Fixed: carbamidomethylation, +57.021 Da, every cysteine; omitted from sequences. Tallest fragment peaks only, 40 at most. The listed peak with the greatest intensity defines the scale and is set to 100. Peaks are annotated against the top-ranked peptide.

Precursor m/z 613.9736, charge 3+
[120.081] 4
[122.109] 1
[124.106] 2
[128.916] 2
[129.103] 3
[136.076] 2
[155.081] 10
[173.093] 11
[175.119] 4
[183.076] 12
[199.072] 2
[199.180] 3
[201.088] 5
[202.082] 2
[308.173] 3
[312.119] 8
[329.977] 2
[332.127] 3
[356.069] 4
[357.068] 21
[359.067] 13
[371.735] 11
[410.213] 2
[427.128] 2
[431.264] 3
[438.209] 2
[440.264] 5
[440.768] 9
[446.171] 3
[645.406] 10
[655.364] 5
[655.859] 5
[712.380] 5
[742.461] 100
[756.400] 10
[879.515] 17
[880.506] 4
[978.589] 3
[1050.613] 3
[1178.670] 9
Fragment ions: {"120.081": "imm F", "173.093": "a2", "175.119": "y1", "183.076": "b2-H2O", "201.088": "b2", "202.082": "int. SN", "308.173": "int. AVH", "312.119": "b3-H2O", "332.127": "int. MEA", "371.735": "y6 2+", "440.264": "y7 2+", "446.171": "int. NMEA", "645.406": "y5", "655.364": "y11 2+", "712.380": "y12 2+", "742.461": "y6", "879.515": "y7", "978.589": "y8", "1178.670": "y10"}
Top candidate: EAESNMEAVHPPIFLR
Probability correct: 99%
Error: +0.2 ppm; Share of listed intensity explained: 68%; Bonds covered: 9 of 15; Protein match: Ubiquitin conjugation factor E4 A (LOC113498635, A0A7E5W1M8); Residues the ladder does not order: E1-A2, E3-S4, E7-A8, P12-L15

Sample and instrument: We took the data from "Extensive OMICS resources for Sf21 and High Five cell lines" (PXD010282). Organisms in this study: Spodoptera frugiperda and Trichoplusia ni. Conditions of this sample: strain: High Five; material: cells; extract: tryptic peptides, high pH reversed-phase prefractionated; method: MaxQuant Andromeda peak list, HCD FTMS. The protease used was trypsin. Multiply charged fragments may be listed at their singly charged m/z, since the data were charge-deconvoluted.